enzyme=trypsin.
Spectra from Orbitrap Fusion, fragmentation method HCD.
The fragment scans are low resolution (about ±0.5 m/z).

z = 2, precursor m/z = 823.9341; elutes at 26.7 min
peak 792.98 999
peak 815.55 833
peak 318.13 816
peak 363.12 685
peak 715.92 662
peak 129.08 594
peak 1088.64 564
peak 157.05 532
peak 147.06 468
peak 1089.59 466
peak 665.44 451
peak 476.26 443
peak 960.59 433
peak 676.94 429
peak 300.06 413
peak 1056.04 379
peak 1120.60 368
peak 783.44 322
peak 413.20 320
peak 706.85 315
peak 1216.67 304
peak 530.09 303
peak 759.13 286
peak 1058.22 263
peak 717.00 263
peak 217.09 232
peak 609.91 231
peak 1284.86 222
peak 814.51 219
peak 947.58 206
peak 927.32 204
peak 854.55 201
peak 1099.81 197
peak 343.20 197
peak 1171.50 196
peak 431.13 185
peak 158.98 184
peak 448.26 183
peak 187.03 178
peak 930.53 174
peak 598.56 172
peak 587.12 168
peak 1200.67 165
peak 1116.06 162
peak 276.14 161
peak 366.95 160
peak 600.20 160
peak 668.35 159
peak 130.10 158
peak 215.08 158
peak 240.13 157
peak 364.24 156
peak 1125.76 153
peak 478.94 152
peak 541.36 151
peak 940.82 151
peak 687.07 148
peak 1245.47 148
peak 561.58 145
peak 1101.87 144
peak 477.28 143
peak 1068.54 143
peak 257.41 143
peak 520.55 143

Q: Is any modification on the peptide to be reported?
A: The answer is no.

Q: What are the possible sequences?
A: SETLQQKDQILSEK (confidence 0.99)

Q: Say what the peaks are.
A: 147.06 is y1 | 276.14 is y2 | 363.12 is y3 | 476.26 is y4 | 960.59 is y8 | 1088.64 is y9 | 1216.67 is y10 | 665.44 is y11^2 | 715.92 is y12^2 | 217.09 is b2 | 318.13 is b3 | 431.13 is b4 | 930.53 is b8 | 1171.50 is b10 | 1284.86 is b11 | 129.08 is y1-18 | 300.06 is b3-18 | 413.20 is b4-18 | 541.36 is b5-18 | 364.24 is y3+i | 477.28 is y4+i | 1089.59 is y9+i

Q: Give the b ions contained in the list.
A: b2, b3, b4, b8, b10 and b11.

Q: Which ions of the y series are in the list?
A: y1, y2, y3, y4, y8, y9, y10, y11 and y12.

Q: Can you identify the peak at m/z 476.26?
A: What appears at m/z 476.26 is y4, namely the last 4 residues (LSEK), charge 1+.

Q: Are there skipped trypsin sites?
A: Number missed: 1, directly after K7.